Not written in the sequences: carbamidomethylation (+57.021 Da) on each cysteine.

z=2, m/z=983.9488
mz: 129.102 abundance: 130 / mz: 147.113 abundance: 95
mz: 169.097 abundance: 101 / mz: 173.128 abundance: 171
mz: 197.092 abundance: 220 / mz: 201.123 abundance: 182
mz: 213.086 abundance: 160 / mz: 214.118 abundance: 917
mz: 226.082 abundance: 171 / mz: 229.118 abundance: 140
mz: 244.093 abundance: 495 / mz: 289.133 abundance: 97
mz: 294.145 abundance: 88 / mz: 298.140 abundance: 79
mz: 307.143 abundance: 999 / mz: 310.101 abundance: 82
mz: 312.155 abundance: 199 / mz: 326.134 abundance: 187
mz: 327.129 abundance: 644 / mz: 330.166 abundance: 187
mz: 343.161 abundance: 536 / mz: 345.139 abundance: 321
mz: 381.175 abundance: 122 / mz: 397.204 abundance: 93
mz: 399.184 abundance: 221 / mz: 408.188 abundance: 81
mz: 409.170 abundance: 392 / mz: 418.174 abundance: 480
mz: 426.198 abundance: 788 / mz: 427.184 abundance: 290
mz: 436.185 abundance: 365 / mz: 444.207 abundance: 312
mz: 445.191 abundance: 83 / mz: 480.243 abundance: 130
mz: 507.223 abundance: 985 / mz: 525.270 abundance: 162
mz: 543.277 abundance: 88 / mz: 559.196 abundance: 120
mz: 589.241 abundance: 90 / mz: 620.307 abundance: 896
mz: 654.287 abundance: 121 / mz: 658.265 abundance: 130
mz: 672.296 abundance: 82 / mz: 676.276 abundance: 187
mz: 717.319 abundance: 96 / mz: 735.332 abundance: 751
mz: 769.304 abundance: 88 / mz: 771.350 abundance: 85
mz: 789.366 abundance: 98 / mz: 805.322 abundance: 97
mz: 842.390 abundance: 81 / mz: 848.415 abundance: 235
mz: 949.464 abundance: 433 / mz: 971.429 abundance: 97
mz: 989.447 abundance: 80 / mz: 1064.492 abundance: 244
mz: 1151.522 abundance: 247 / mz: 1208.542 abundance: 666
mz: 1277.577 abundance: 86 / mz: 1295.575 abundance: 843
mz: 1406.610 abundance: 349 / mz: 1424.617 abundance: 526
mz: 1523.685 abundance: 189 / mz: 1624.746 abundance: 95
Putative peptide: VNETVESGSDTLDLAECK
Estimated probability: 99%
Other possibilities: none
Modifications: only the fixed ones
Theoretical neutral mass: 1965.8837 Da
Error: -0.3 ppm
Explained intensity: 84%
Bonds covered: 16 of 17
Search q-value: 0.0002
Precursor neutral mass: 1965.883 Da
Residues whose order the peaks leave open: V1-N2
Fragment annotation: 147.113 is y(1) +K, 307.143 is y(2) +C, 436.185 is y(3) +E, 507.223 is y(4) +A, 620.307 is y(5) +L, 735.332 is y(6) +D, 848.415 is y(7) +L, 949.464 is y(8) +T, 1064.492 is y(9) +D, 1151.522 is y(10) +S, 1208.542 is y(11) +G, 1295.575 is y(12) +S, 1424.617 is y(13) +E, 1523.685 is y(14) +V, 1624.746 is y(15) +T, 214.118 is b(2) +VN, 343.161 is b(3) +E, 444.207 is b(4) +T, 543.277 is b(5) +V, 129.102 is y(1)-H2O, 289.133 is y(2)-H2O, 418.174 is y(3)-H2O, 717.319 is y(6)-H2O, 1277.577 is y(12)-H2O, 1406.610 is y(13)-H2O, 197.092 is b(2)-NH3, 326.134 is b(3)-NH3, 426.198 is b(4)-H2O, 427.184 is b(4)-NH3, 525.270 is b(5)-H2O, 173.128 is internal TV-CO, 201.123 is internal TV, 226.082 is internal NE-H2O, 229.118 is internal VE, 244.093 is internal NE, 312.155 is internal ETV-H2O, 327.129 is internal NET-H2O, 330.166 is internal ETV, 345.139 is internal NET, 445.191 is internal DTLD

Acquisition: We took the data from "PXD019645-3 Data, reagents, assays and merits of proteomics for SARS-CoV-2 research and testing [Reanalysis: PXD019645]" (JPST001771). Conditions of this sample: material: cells. Digestion of the proteins employed trypsin. The experiment used Orbitrap Fusion Lumos as its mass spectrometer.